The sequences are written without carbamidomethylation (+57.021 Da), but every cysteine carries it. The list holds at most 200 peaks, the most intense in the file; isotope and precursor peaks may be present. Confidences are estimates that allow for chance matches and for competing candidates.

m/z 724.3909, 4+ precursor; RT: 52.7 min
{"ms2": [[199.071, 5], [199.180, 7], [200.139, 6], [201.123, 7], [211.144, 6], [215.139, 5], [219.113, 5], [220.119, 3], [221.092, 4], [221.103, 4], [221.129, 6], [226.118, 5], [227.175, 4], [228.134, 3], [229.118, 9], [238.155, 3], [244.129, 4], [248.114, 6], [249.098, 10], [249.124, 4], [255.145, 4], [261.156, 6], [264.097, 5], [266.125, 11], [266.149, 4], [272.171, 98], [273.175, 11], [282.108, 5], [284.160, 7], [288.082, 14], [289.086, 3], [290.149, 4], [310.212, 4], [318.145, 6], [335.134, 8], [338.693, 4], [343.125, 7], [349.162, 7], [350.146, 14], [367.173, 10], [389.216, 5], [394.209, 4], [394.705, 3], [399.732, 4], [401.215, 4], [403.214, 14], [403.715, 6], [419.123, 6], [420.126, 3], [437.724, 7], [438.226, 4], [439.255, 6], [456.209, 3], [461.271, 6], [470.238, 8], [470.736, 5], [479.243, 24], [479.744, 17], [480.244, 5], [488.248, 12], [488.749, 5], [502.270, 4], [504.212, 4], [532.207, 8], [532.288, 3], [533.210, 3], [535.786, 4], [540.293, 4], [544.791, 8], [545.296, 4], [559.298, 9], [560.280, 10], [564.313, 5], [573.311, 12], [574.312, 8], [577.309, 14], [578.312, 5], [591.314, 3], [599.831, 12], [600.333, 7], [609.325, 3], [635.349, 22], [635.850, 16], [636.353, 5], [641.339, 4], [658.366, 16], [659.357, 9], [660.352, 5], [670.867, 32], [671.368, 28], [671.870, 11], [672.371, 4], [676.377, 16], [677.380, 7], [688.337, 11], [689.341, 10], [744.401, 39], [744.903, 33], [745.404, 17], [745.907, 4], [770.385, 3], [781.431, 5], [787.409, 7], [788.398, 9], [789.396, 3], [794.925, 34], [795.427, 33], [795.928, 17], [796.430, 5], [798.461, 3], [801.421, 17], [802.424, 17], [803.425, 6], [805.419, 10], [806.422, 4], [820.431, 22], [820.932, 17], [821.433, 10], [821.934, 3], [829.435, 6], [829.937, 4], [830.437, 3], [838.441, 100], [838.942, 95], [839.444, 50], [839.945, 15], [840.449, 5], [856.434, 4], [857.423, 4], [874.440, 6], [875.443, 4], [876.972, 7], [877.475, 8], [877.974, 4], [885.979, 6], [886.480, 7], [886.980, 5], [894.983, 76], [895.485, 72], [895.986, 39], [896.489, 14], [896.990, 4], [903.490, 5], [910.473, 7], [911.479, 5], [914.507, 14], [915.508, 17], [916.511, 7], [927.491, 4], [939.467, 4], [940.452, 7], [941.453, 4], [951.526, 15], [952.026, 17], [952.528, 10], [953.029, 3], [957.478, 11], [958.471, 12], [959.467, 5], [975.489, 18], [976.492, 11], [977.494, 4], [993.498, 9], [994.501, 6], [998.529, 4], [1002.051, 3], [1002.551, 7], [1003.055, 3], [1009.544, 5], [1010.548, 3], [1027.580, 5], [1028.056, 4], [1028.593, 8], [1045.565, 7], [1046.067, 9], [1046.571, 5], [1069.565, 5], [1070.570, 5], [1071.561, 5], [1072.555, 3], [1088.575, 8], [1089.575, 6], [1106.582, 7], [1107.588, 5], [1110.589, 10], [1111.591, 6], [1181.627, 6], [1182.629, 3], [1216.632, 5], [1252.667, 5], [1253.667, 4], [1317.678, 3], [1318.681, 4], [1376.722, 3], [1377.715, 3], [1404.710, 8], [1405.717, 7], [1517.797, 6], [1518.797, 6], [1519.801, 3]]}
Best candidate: QHTPLVESTLLSTFAAATVEQLREPR (99%)
Calculated mass: 2893.5298 Da; Precursor mass error: +1.6 ppm; Backbone bonds with an ion: 19 of 25; From protein: Flagellar protein FliL (fliL, B6EJD2); Residues: 99-124; Organism: Aliivibrio salmonicida; Order not fixed by the main ion series: Q1-H2, P4-L5, T18-V19, Q21-R23, P25-R26
Peaks accounted for:
  838.441 y(15)(2+)
  272.171 y(2)
  838.942 y(15)(2+)+i
  894.983 y(16)(2+)
  895.485 y(16)(2+)+i
  839.444 y(15)(2+)+2i
  895.986 y(16)(2+)+2i
  744.401 y(13)(2+)
  794.925 y(14)(2+)
  795.427 y(14)(2+)+i
  744.903 y(13)(2+)+i
  670.867 y(12)(2+)
  671.368 y(12)(2+)+i
  635.349 y(11)(2+)
  975.489 b(9)-18
  952.026 y(17)(2+)+i
  795.928 y(14)(2+)+2i
  745.404 y(13)(2+)+2i
  676.377 b(6)
  635.850 y(11)(2+)+i
  658.366 b(6)-18
  951.526 y(17)(2+)
  839.945 y(15)(2+)+3i
  577.309 b(5)
  350.146 b(3)-17
  896.489 y(16)(2+)+3i
  403.214 b(7)(2+)
  488.248 b(9)-18(2+)
  599.831 y(10)(2+)
  273.175 y(2)+i
  976.492 b(9)-18+i
  671.870 y(12)(2+)+2i
  266.125 b(2)
  249.098 b(2)-17
  952.528 y(17)(2+)+2i
  1110.589 y(9)-17
  367.173 b(3)
  560.280 b(5)-17
  805.419 b(7)
  993.498 b(9)
  659.357 b(6)-17
  229.118 VE internal
  559.298 y(15)(3+)
  1046.067 y(19)(2+)+i
  788.398 b(7)-17
  544.791 b(10)-18(2+)
  1088.575 b(10)-18
  886.480 y(16)-18(2+)+i
  600.333 y(10)(2+)+i
  910.473 y(7)-17
  787.409 b(7)-18
  437.724 b(8)-18(2+)
  201.123 LS internal
  677.380 b(6)+i
  349.162 b(3)-18
  1045.565 y(19)(2+)
  199.180 LL-28 internal
  1106.582 b(10)
  1002.551 y(18)(2+)+i
  403.715 b(7)(2+)+i
  439.255 PLVE internal
  1181.627 y(10)-17
  874.440 b(8)-18
  994.501 b(9)+i
  211.144 PL internal
  1089.575 b(10)-18+i
  885.979 y(16)-18(2+)
  221.129 TF-28 internal
  248.114 b(2)-18
  829.435 y(15)-18(2+)
  1111.591 y(9)-17+i
  1107.588 b(10)+i
  796.430 y(14)(2+)+3i
  226.118 AAT-18 internal
  1009.544 y(8)-17
  886.980 y(16)-18(2+)+2i
  488.749 b(9)-18(2+)+i
  215.139 TL internal
  1252.667 y(11)-17
  564.313 y(9)(2+)
  1046.571 y(19)(2+)+2i
  578.312 b(5)+i
  636.353 y(11)(2+)+2i
  911.479 y(7)-17+i
  781.431 y(6)-17
  219.113 FA internal
  394.209 b(7)-18(2+)
  255.145 y(2)-17
  927.491 y(7)
  227.175 LL internal
  540.293 y(4)-17
  438.226 b(8)-18(2+)+i
  338.693 b(6)(2+)
  401.215 y(3)
  545.296 b(10)-18(2+)+i
  399.732 y(6)(2+)
  875.443 b(8)-18+i
  1253.667 y(11)-17+i
  745.907 y(13)(2+)+3i
  829.937 y(15)-18(2+)+i
  977.494 b(9)-18+2i
  806.422 b(7)+i
  244.129 AAT internal
  249.124 TF internal
  310.212 PLV internal
  672.371 y(12)(2+)+3i
  290.149 FAA internal
  1003.055 y(18)(2+)+2i
  591.314 y(10)-17(2+)
  830.437 y(15)-18(2+)+2i
  798.461 y(6)
  1182.629 y(10)-17+i
  394.705 b(7)-17(2+)
  789.396 b(7)-17+i
  1010.548 y(8)-17+i
  953.029 y(17)(2+)+3i
  1002.051 y(18)(2+)

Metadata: Species sampled: Aliivibrio salmonicida LFI1238. Sample details: strain: LFI1238; medium: minimal medium with 1% beta-chitin as sole carbon source; time: mid-exponential phase. Enzyme: trypsin. Spectra from Q Exactive, fragmentation method HCD.